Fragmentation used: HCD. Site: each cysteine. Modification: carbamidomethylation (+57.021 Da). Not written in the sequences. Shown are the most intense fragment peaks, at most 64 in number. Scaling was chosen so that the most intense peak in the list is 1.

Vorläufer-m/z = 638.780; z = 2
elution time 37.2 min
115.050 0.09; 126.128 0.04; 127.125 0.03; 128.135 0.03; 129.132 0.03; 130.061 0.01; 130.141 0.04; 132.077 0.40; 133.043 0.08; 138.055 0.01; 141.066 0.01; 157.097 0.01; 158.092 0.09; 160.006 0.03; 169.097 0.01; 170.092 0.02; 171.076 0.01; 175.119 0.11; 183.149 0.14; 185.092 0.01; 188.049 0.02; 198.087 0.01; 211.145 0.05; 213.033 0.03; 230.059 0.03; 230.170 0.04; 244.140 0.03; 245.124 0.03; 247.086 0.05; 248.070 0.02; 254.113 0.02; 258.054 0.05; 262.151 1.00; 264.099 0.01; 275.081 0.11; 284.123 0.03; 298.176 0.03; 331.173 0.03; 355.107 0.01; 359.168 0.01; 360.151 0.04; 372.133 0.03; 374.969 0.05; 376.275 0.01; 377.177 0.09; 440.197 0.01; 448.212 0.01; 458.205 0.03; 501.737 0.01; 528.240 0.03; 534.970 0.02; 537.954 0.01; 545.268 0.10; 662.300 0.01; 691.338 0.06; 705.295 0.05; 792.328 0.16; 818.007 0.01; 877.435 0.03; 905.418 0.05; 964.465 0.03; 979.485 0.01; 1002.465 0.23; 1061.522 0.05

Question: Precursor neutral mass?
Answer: Neutral mass = 2 × (m/z − 1.00728) = 1275.545 Da.

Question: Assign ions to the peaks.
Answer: 175.119 (y1+ +R) | 262.151 (y2+ +S) | 377.177 (y3+ +N[+0.9840]) | 448.212 (y4+ +A) | 545.268 (y5+ +P) | 705.295 (y6+ +C) | 792.328 (y7+ +S) | 905.418 (y8+ +L) | 1002.465 (y9+ +P) | 501.737 (y9++) | 275.081 (b2+ +NC) | 372.133 (b3+ +P) | 158.092 (y1-NH3+) | 244.140 (y2-H2O+) | 245.124 (y2-NH3+) | 359.168 (y3-H2O+) | 360.151 (y3-NH3+) | 528.240 (y5-NH3+) | 258.054 (b2-NH3+) | 355.107 (b3-NH3+) | 247.086 (a2+) | 169.097 (internal-PA) | 183.149 (internal-PL-CO) | 211.145 (internal-PL) | 230.059 (internal-SC-H2O) | 248.070 (internal-SC) | 284.123 (internal-PAN[+0.9840]) | 298.176 (internal-PLS) | 458.205 (internal-CPLS) | 133.043 (imm(C(cam)))

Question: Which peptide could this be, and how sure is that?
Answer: NCPLSCPAN[+0.9840]SR, probability 90%